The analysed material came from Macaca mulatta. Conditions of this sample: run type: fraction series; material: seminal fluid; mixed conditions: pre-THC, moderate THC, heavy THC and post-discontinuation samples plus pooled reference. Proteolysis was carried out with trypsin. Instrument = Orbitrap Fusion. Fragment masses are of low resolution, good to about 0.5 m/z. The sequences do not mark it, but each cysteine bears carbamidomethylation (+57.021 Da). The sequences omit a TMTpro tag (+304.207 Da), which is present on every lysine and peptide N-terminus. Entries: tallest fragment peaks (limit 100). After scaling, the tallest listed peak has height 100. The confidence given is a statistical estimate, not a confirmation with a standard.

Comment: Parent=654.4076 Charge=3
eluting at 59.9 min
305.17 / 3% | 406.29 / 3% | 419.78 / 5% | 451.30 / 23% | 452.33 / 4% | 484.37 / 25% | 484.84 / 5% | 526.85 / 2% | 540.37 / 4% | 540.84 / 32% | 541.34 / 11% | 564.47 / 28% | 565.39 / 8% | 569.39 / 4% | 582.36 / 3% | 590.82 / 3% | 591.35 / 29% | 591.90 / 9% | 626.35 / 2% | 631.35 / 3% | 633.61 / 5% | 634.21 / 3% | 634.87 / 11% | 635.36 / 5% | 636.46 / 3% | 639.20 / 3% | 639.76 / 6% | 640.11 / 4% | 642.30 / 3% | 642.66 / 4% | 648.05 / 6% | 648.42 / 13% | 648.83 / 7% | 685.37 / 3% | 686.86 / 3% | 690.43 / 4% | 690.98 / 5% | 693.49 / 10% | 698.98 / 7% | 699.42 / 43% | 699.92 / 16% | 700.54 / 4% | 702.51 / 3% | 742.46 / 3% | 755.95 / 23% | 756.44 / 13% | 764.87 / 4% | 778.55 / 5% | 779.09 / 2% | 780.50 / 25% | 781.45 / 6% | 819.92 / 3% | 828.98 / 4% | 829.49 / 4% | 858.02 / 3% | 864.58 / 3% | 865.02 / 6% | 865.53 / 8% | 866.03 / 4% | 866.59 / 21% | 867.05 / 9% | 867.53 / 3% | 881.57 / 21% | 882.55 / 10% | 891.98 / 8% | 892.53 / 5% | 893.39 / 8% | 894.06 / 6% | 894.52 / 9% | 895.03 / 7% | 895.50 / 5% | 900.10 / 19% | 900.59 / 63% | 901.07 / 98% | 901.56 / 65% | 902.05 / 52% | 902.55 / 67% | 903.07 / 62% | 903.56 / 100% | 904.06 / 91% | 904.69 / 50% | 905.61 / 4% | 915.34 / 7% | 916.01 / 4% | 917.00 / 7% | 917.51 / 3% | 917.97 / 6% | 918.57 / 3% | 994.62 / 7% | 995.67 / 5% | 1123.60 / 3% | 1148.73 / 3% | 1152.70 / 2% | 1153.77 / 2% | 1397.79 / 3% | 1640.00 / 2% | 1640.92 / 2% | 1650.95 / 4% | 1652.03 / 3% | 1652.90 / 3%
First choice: TKELTSELK (99%)
PTMs: only the fixed ones
Chemical formula: C69[13C]21H156N14[15N]6O26
Theoretical neutral mass: 1960.2026 Da
Precursor error: -0.8 ppm
Intensity explained: 25%
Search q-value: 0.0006
Neutral mass: 1960.201 Da
Ions assigned: y1 = 451.30 | y2 = 564.47 | y3 = 693.49 | y4 = 780.50 | y5 = 881.57 | y6 = 994.62 | y7 = 1123.60 | y8++ = 778.55 | b1 = 406.29 | b3++ = 484.37 | b4++ = 540.84 | b5++ = 591.35 | b6++ = 634.87 | b7 = 1397.79 | b7++ = 699.42 | b8++ = 755.95 | p-H2O+++ = 648.42 | y1 isotope = 452.33 | y2 isotope = 565.39 | y4 isotope = 781.45 | y5 isotope = 882.55 | y6 isotope = 995.67